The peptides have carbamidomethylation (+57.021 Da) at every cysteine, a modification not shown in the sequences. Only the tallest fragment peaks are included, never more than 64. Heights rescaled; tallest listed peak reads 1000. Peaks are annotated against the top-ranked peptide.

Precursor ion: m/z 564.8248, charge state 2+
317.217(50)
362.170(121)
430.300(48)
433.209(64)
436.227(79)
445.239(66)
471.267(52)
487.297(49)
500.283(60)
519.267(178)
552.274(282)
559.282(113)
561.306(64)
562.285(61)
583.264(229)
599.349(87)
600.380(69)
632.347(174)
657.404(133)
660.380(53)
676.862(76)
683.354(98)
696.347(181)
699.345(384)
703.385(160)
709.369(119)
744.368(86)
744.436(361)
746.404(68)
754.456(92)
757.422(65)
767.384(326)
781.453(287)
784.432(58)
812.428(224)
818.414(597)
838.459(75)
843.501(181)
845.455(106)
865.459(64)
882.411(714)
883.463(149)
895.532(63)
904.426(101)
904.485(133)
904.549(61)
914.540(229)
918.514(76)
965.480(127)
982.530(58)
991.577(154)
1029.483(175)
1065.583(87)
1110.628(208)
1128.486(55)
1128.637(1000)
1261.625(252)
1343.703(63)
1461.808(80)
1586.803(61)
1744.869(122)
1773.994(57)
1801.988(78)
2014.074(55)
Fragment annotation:
317.217  y3 +AVK
430.300  y4 +L
904.549  y8
991.577  y9 +S
552.274  b5
699.345  b6 +F
812.428  b7 +L
883.463  b8 +A
982.530  b9 +V
865.459  b8-H2O
784.432  a7
1128.637  p
Best match: HSDVLFLAVK
Confidence: 99%
Modified residues: none; Calculated monoisotopic mass: 1127.6339 Da; Mass error: +1.0 ppm; Backbone bonds with an ion: 7 of 9; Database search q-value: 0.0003; Precursor neutral mass: 1127.635 Da; Residues the ladder does not order: D3-L5

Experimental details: The sample is from Mus musculus. Recorded for this sample: treatment: proximity-dependent biotinylation of Lima1 interactors; extract: anti-biotin antibody enrichment of biotinylated peptides. Protein digestion was performed with trypsin. The spectra were recorded on timsTOF Pro. Note that fragments of known charge are reported as if singly charged.